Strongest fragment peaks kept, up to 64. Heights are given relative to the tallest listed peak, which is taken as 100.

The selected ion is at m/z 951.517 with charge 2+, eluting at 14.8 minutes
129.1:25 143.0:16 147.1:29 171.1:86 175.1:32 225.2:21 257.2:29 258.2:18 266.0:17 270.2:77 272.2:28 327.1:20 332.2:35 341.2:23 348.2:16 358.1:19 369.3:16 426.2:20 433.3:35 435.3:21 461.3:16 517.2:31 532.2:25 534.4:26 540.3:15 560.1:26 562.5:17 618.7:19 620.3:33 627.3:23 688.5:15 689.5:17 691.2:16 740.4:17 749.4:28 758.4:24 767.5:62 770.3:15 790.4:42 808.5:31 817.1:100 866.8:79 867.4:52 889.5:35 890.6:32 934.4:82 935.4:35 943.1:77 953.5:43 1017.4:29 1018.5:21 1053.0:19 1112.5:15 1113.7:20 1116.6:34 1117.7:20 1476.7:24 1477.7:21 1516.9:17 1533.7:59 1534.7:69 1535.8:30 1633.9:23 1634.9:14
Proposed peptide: AVVVGGSTDVKVTQQTGQK
Probability correct: 0.99
Calculated monoisotopic mass: 1901.0218 Da; Intensity explained: 51%; Observed mass: 1901.019 Da
Ion assignments: 129.1: y1-H2O, 143.0: a2, 147.1: y1, 171.1: b2, 257.2: y2-H2O, 270.2: b3, 332.2: y3, 341.2: a4, 369.3: b4, 426.2: b5, 433.3: y4, 689.5: y6, 758.4: a9 or y15-H2O²⁺, 767.5: y15²⁺, 790.4: y7, 817.1: y16²⁺, 866.8: y17²⁺, 867.4: b10-H2O, 889.5: y8, 1112.5: b12, 1116.6: y10, 1117.7: y10 iso1, 1476.7: y14, 1477.7: y14 iso1, 1533.7: y15, 1534.7: y15 iso1

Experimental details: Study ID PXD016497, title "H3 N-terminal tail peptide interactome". The sample was taken from Xenopus laevis. Recorded for this sample: material: egg extract; extract: biotinylated H3.3 N-terminal tail peptide pull-down, streptavidin beads. enzyme=trypsin. The measurements used Orbitrap Fusion as the mass spectrometer and HCD for fragmentation. Fragment masses are of low resolution, good to about 0.5 m/z.